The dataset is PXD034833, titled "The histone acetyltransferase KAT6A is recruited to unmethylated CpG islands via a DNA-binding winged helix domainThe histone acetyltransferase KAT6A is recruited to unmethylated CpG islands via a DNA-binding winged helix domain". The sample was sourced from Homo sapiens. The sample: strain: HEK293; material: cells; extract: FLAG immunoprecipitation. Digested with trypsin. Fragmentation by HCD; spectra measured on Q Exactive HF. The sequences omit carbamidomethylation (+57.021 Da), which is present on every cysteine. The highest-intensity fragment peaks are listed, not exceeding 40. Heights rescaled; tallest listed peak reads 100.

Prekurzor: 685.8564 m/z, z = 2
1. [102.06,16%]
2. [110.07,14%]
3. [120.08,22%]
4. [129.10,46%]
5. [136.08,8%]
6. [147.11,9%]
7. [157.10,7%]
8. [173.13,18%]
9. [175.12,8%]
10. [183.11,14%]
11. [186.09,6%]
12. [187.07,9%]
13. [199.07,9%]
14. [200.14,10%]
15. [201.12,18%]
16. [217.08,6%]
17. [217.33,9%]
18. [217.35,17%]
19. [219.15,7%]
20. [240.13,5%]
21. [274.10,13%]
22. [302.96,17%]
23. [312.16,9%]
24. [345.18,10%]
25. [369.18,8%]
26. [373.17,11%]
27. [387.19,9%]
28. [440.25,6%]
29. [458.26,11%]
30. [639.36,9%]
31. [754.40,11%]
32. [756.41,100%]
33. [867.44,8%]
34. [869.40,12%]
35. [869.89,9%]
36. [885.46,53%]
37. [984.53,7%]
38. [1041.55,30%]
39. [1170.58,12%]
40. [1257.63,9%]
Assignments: y6 (756.41); y7 +E (885.46); y8 +V (984.53); y9 +G (1041.55); y10 +E (1170.58); y11 +S (1257.63); b2 +LS (201.12); b4 +EG (387.19); y7-H2O (867.44); b2-H2O (183.11); b3-H2O (312.16); b4-H2O (369.18); a2 (173.13); int. GV-CO (129.10); int. GV (157.10); int. GQ (186.09); int. EG (187.07); int. SE-H2O (199.07); int. SE (217.08); int. SEG (274.10); int. SEGV (373.17); imm(E) (102.06)
Call: LSEGVEPWRGQL (99%)
Elemental formula: C61H95N17O19
Calculated monoisotopic mass: 1369.6990 Da
Error: -0.6 ppm
Explained intensity: 68%
Bond coverage: 6 of 11
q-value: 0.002
Protein match: Histone acetyltransferase KAT6A (KAT6A, Q92794)
Protein positions: 940-951
Protein's organism: Homo sapiens
Cleavage: one end was not made by the enzyme